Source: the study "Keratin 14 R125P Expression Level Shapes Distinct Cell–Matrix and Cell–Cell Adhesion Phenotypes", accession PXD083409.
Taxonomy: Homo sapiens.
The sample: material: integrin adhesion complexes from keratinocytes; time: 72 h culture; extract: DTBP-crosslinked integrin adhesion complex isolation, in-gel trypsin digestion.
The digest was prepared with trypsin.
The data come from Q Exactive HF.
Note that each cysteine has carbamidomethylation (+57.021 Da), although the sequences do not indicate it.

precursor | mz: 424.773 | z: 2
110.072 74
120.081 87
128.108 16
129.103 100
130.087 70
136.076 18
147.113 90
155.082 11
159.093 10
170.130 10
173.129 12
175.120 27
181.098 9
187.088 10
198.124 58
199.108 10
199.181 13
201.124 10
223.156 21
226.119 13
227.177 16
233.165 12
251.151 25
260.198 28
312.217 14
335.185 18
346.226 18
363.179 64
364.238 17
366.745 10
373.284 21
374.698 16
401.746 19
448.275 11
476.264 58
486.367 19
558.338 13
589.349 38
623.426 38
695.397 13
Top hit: ATRFILK
Confidence in the match: possible
Other possibilities: HLPQILK [unlikely]
The evidence is split between these peptides.
Observed mass: 847.531 Da
Peak annotations, taking the likeliest candidate: y1-H2O 129.10; y1 147.11; imm(F) 120.08; y1-NH3 130.09; b4 476.26; b5 589.35; y2 260.20; y3 373.28; b2-H2O 155.08